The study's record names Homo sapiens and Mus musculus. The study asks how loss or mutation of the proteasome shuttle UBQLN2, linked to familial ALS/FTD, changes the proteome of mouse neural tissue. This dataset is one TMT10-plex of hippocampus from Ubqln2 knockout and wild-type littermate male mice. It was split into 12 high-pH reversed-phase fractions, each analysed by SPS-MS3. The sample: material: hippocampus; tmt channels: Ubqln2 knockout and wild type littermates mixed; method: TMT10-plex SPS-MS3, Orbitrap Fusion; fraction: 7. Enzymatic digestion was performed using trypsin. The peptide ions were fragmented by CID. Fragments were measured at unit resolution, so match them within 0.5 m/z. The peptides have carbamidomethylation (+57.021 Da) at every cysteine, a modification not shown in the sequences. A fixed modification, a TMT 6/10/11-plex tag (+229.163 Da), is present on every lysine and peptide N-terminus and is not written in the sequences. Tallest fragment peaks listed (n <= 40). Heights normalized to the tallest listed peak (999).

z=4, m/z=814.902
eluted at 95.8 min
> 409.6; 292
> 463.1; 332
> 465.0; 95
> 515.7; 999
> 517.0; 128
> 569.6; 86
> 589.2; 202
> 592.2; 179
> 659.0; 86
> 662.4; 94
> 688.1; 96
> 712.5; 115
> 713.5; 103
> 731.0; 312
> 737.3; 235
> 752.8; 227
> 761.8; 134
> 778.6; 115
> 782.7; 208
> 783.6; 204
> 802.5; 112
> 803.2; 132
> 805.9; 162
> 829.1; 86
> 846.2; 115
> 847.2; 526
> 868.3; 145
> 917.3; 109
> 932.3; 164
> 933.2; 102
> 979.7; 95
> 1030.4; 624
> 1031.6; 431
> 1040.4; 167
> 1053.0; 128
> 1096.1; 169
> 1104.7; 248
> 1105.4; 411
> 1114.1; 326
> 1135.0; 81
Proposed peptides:
#1 ASAAASGTTSSSNTVVAGQDSFPDPEESK (confidence 0.90)
Mods: only the fixed ones; Elemental formula: C130[13C]8H220N34[15N]2O54; Monoisotopic mass: 3255.5785 Da; Protein: Protein furry homolog (Fry, E9Q8I9); Location: 1525-1553; Observed mass: 3255.579 Da
Annotated peaks: y7^2+ = 515.7, y7 = 1030.4, b17^2+ = 847.2, y7 isotope = 1031.6, y2 = 463.1, b22^2+ = 1114.1, y5^2+ = 409.6, b15-H2O^2+ = 752.8, y8^2+ = 589.2, y3 = 592.2, b21^2+ = 1040.4, y14^2+ = 868.3, b15^2+ = 761.8, b14^2+ = 712.5, b16-H2O^2+ = 802.5, y15^2+ = 917.3, b6 = 688.1